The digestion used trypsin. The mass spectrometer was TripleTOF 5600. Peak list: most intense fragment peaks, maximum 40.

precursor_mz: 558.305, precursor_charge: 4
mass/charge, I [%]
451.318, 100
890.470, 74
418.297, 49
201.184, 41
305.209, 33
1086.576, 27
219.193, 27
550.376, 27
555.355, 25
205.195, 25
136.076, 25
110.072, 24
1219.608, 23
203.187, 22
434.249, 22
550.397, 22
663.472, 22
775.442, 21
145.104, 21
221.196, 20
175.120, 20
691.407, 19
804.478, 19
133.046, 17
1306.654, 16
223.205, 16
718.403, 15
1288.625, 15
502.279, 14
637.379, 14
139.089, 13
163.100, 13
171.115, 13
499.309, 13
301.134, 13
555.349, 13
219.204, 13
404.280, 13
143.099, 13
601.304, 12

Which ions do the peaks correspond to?
451.318 = y1 +K[iTRAQ8plex]; 663.472 = y3 +LV; 418.297 = b1 +[iTRAQ8plex]-L; 555.355 = b2 +H; 775.442 = b4 +YG; 890.470 = b5 +D; 502.279 = b6++ +L; 1219.608 = b8 +TD; 1306.654 = b9 +S; 1086.576 = b7-H2O; 601.304 = b8-H2O++; 1288.625 = b9-H2O; 110.072 = imm(H); 136.076 = imm(Y)

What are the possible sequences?
[iTRAQ8plex]-LHYGDLTDSTC[Carbamidomethyl]LVK[iTRAQ8plex]
Certainty: 99%